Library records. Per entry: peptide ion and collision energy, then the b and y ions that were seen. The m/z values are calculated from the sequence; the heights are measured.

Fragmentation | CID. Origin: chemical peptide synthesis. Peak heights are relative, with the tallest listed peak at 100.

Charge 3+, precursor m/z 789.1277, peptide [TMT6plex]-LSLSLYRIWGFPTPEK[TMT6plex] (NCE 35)
301.69|5 [y3^2+];
343.25|18 [b1];
376.28|33 [y1];
400.74|5 [y5^2+];
430.29|9 [b2];
474.27|3 [y6^2+];
505.32|6 [y2];
531.83|17 [b7^2+];
543.37|4 [b3];
588.37|11 [b8^2+];
595.82|2 [y8^2+];
602.37|49 [y3];
630.40|7 [b4];
652.37|2 [y9^2+];
681.41|30 [b9^2+];
703.42|16 [y4];
709.92|17 [b10^2+];
730.42|8 [y10^2+];
743.49|12 [b5];
800.47|39 [y5];
811.95|3 [y11^2+];
831.98|11 [b12^2+];
868.49|12 [y12^2+];
882.51|23 [b13^2+];
906.55|6 [b6];
912.01|29 [y13^2+];
931.03|6 [b14^2+];
947.54|6 [y6];
968.55|15 [y14^2+];
995.55|26 [b15^2+];
1004.56|35 [y7];
1012.06|100 [y15^2+];
1062.65|4 [b7];
1175.73|1 [b8];
1190.64|7 [y8];
1303.72|6 [y9];
1361.81|4 [b9];
1418.84|5 [b10];
1565.90|13 [b11];
1735.97|2 [y12];
1764.00|2 [b13]

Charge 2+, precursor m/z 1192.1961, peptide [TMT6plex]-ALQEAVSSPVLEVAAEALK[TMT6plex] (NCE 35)
376.28|13 [y1];
414.29|15 [b2];
489.36|12 [y2];
542.35|24 [b3];
560.40|25 [y3];
671.39|58 [b4];
689.44|13 [y4];
742.43|83 [b5];
760.48|19 [y5];
831.51|28 [y6];
841.50|100 [b6];
928.53|45 [b7];
930.58|29 [y7];
1015.56|35 [b8];
1042.10|5 [y18^2+];
1059.62|19 [y8];
1112.61|3 [b9];
1172.71|20 [y9];
1211.68|14 [b10];
1271.78|5 [y10];
1324.77|13 [b11];
1368.83|98 [y11];
1453.81|19 [b12];
1455.86|44 [y12];
1542.89|80 [y13];
1552.88|15 [b13];
1623.92|14 [b14];
1641.96|23 [y14];
1694.95|7 [b15];
1713.00|21 [y15];
1824.00|14 [b16];
1842.04|7 [y16];
1895.03|5 [b17];
1970.10|5 [y17]

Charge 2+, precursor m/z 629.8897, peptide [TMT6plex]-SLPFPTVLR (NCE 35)
288.20|3 [y2];
317.20|43 [b1];
430.29|60 [b2];
471.79|3 [y8^2+];
488.32|1 [y4];
585.37|12 [y5];
674.41|34 [b4];
732.44|5 [y6];
771.46|1 [b5];
829.49|100 [y7];
872.51|7 [b6];
942.58|14 [y8];
971.58|15 [b7];
1084.66|16 [b8]

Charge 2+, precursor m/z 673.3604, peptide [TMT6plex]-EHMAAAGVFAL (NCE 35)
350.21|6 [y3];
385.20|4 [b5^2+];
420.72|6 [b6^2+];
449.28|52 [y4];
496.27|1 [b2];
498.76|74 [b8^2+];
506.30|1 [y5];
572.29|100 [b9^2+];
577.33|3 [y6];
607.81|79 [b10^2+];
627.31|2 [b3];
648.37|2 [y7];
698.35|4 [b4];
769.39|7 [b5];
840.42|9 [b6];
897.45|5 [b7];
996.51|20 [b8]

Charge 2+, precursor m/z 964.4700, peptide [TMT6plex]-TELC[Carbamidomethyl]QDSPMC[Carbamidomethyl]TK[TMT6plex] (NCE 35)
331.22|4 [b1];
376.28|8 [y1];
460.26|24 [b2];
477.32|8 [y2];
573.34|15 [b3];
637.35|15 [y3];
733.38|13 [b4];
734.84|3 [y10^2+];
768.39|6 [y4];
861.43|16 [b5];
865.45|48 [y5];
952.48|63 [y6];
976.46|100 [b6];
1063.49|25 [b7];
1067.51|17 [y7];
1160.55|2 [b8];
1195.56|10 [y8];
1291.59|7 [b9];
1355.60|17 [y9];
1451.62|4 [b10];
1468.68|11 [y10];
1552.66|3 [b11];
1597.72|5 [y11]

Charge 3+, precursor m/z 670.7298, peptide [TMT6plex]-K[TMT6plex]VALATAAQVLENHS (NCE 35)
243.11|11 [y2];
243.60|1 [y4^2+];
294.22|7 [b1^2+];
343.75|12 [b2^2+];
357.15|15 [y3];
379.27|41 [b3^2+];
413.71|1 [y7^2+];
435.81|45 [b4^2+];
449.22|1 [y8^2+];
471.33|38 [b5^2+];
486.19|11 [y4];
521.85|34 [b6^2+];
535.27|5 [y10^2+];
557.37|50 [b7^2+];
570.79|1 [y11^2+];
587.43|5 [b1];
592.89|55 [b8^2+];
599.28|22 [y5];
656.92|72 [b9^2+];
686.50|3 [b2];
698.35|14 [y6];
706.46|89 [b10^2+];
757.53|5 [b3];
763.00|69 [b11^2+];
826.41|11 [y7];
827.52|100 [b12^2+];
870.62|15 [b4];
884.54|81 [b13^2+];
897.44|18 [y8];
941.65|9 [b5];
968.48|7 [y9];
1042.70|4 [b6];
1069.53|9 [y10];
1113.74|4 [b7];
1140.56|5 [y11];
1184.78|9 [b8];
1253.65|3 [y12];
1312.84|3 [b9]

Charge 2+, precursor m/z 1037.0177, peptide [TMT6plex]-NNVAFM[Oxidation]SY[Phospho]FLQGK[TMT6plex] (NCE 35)
344.21|17 [b1];
376.28|90 [y1];
433.30|55 [y2];
458.26|54 [b2];
557.32|86 [b3];
561.36|32 [y3];
576.29|2 [y7^2+];
628.36|68 [b4];
649.81|4 [y8^2+];
674.44|33 [y4];
723.34|7 [y9^2+];
758.86|12 [y10^2+];
775.43|76 [b5];
808.39|8 [y11^2+];
821.51|34 [y5];
865.41|8 [y12^2+];
922.47|38 [b6];
1009.50|100 [b7];
1064.54|16 [y6];
1151.57|38 [y7];
1252.53|7 [b8];
1298.61|25 [y8];
1399.60|12 [b9];
1445.67|40 [y9];
1512.68|16 [b10];
1516.71|52 [y10];
1615.78|16 [y11];
1640.74|26 [b11];
1697.76|12 [b12];
1729.82|13 [y12]

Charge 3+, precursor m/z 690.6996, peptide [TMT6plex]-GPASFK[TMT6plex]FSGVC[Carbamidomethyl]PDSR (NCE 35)
262.15|28 [y2];
287.19|1 [b1];
474.23|1 [y4];
523.82|6 [b6^2+];
542.31|1 [b4];
597.36|3 [b7^2+];
634.26|2 [y5];
640.87|4 [b8^2+];
669.38|6 [b9^2+];
718.92|11 [b10^2+];
764.89|1 [y11^2+];
790.35|2 [y7];
798.93|17 [b11^2+];
808.41|1 [y12^2+];
877.38|2 [y8];
892.45|5 [y14^2+];
904.97|100 [b13^2+];
948.49|5 [b14^2+];
1024.45|2 [y9]